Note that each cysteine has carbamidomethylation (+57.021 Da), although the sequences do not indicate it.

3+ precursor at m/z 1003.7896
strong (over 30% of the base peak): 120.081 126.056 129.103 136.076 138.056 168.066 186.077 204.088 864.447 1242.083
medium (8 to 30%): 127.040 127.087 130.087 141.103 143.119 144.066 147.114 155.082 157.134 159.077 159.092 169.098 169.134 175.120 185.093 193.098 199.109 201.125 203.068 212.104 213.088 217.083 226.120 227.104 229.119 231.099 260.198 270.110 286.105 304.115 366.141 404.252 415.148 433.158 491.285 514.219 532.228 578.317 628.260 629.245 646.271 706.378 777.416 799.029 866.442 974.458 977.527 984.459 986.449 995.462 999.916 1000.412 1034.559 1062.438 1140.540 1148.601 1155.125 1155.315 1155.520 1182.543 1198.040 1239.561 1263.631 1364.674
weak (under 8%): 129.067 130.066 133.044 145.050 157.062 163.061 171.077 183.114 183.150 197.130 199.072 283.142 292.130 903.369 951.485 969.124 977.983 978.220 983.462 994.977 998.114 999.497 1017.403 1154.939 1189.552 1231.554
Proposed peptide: SDTEVNPDGFSFGYETDNGISAQSSGSLK
Estimated confidence: 99%
PTMs: none; Molecular formula: C127H189N33O52; Precursor error: +10.3 ppm; Share of listed intensity explained: 44%; Bond coverage: 19 of 28; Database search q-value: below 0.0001; Protein: Putative cuticle protein (BmorCPR42, C0H6N4); Position in protein: 59-87; Order not fixed by the main ion series: S1-D2, P7-F10, S11-E15, G26-S27
Fragment annotation:
| m/z | ion |
|---|---|
| 120.081 | Imm-F |
| 129.103 | y1-18 |
| 130.087 | y1-17 |
| 136.076 | Imm-Y |
| 147.114 | y1 |
| 203.068 | b2 |
| 260.198 | y2 |
| 270.110 | int. PDG |
| 286.105 | b3-18 |
| 292.130 | int. GFS |
| 304.115 | b3 |
| 404.252 | y4 |
| 415.148 | b4-18 |
| 433.158 | b4 |
| 491.285 | y5 |
| 514.219 | b5-18 |
| 532.228 | b5 |
| 578.317 | y6 |
| 628.260 | b6-18 |
| 629.245 | b6-17 |
| 646.271 | b6 |
| 706.378 | y7 |
| 777.416 | y8 |
| 864.447 | y9 |
| 974.458 | y19^2 |
| 977.527 | y10 |
| 998.114 | parent-17^3 |
| 1034.559 | y11 |
| 1062.438 | b10 |
| 1148.601 | y12 |
| 1182.543 | y23^2 |
| 1239.561 | y24^2 |
| 1263.631 | y13 |
| 1364.674 | y14 |

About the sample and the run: Organism(s): Bombyx mori. Silkworm proteins, HILIC-enriched and trypsin-digested in solution (or gel bands in-gel digested), run on an Ultimate 3000 nano-HPLC with PepMap precolumn and a Q Exactive HF by LC-MS/MS. Sample details: extract: HILIC glycopeptide enrichment, trypsin in-solution digest. Proteins were cut into peptides with trypsin. Mass spectrometer Q Exactive HF, fragmentation HCD.